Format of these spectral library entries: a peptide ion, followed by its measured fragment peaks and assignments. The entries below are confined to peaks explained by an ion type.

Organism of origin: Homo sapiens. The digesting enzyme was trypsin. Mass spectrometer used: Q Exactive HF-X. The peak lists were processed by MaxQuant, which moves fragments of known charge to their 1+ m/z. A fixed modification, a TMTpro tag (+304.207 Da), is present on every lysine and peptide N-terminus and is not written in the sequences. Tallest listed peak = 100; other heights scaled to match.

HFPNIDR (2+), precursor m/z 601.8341
110.072(17) imm. H
112.087(7) imm. R-NH3
120.081(8) imm. F
158.093(11) y1-NH3
175.119(100) y1
273.120(6) y2-NH3
290.146(5) y2
305.215(12) tag ion
325.187(15) int PNI
359.172(6) int FPN
400.723(10) b4 2+
403.231(4) y3
414.279(17) a1
440.214(15) int PNID
442.274(45) b1
472.255(4) int FPNI
500.247(9) y4-NH3
561.348(14) a2
589.343(30) b2
597.300(20) y5-NH3
614.327(36) y5
744.368(11) y6-NH3
761.395(24) y6
772.444(5) a4
800.439(5) b4
1202.658(47) p
Confidence in the match: highly likely

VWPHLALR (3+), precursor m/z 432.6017
110.072(30) imm. H
112.087(3) imm. R-NH3
157.134(6) int LA-CO
158.093(10) y1-NH3
159.092(77) imm. W
175.119(40) y1
185.129(8) int LA
207.124(8) int PH-CO
223.156(11) int HL-CO
235.119(24) int PH
251.151(16) int HL
271.177(12) y2-NH3
288.203(6) y2
305.215(21) tag ion
322.188(4) int HLA
342.214(5) y3-NH3
348.203(4) int PHL
359.241(27) y3
376.288(29) a1
404.284(100) b1
419.240(4) int PHLA
435.272(2) int HLAL
455.298(5) y4-NH3
472.325(72) y4
532.324(2) int PHLAL
562.368(16) a2
590.364(73) b2
592.358(4) y5-NH3
609.384(60) y5
659.421(5) a3
689.408(3) y6-NH3
706.437(55) y6
796.480(11) a4
824.475(7) b4
875.488(5) y7-NH3
892.517(17) y7
1295.791(3) p
Confidence in the match: almost certain

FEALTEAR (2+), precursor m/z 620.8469
112.087(9) imm. R-NH3
120.081(8) imm. F
158.093(26) y1-NH3
175.119(71) y1
229.130(18) y2-NH3
246.156(100) y2
305.214(11) tag ion
375.198(6) y3
415.219(4) int EALT
424.288(5) a1
452.283(10) b1
459.220(5) y4-NH3
476.246(7) y4
553.331(5) a2
581.327(24) b2
589.330(5) y5
624.368(4) a3
652.363(42) b3
660.368(36) y6
765.448(18) b4
789.411(8) y7
848.484(8) b5-H2O
866.495(5) b5
995.541(6) b6
1240.686(36) p
Confidence in the match: almost certain